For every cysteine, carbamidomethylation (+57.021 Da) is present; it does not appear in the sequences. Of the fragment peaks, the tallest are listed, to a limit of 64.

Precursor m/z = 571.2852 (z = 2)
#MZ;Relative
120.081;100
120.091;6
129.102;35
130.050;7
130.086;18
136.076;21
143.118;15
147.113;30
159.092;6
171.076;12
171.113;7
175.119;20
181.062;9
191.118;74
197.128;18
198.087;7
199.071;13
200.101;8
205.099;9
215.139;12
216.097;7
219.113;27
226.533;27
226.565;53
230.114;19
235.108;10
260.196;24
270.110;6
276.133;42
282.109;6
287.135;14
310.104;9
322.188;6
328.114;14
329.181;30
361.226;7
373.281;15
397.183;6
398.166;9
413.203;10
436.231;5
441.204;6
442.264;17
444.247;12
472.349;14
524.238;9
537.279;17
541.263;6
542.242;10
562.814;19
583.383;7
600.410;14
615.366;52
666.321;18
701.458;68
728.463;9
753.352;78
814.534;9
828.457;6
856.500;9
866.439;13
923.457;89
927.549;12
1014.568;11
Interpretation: AFGLSETNFR (prob. 0.99)
Monoisotopic mass: 1140.5564 Da
Matched intensity: 38%
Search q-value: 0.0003
Organism: Fervidobacterium changbaicum
Neutral mass: 1140.556 Da
Cleavage: one end was not made by the enzyme
Order not shown by the fragments: A1-F2
Matched peaks:
ion	m/z
imm. F	120.081
y(1)	175.119
a(2)	191.118
b(2)	219.113
b(3)	276.133
y(2)	322.188
y(3)	436.231
y(4)	537.279
y(5)	666.321
y(6)	753.352
y(7)	866.439
y(8)	923.457

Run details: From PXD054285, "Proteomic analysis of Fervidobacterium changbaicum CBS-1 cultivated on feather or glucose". Sample source (organism): Fervidobacterium changbaicum. The sample: strain: CBS-1; genome: CP026721. The proteins had been digested by trypsin. Data were collected on Orbitrap Exploris 480.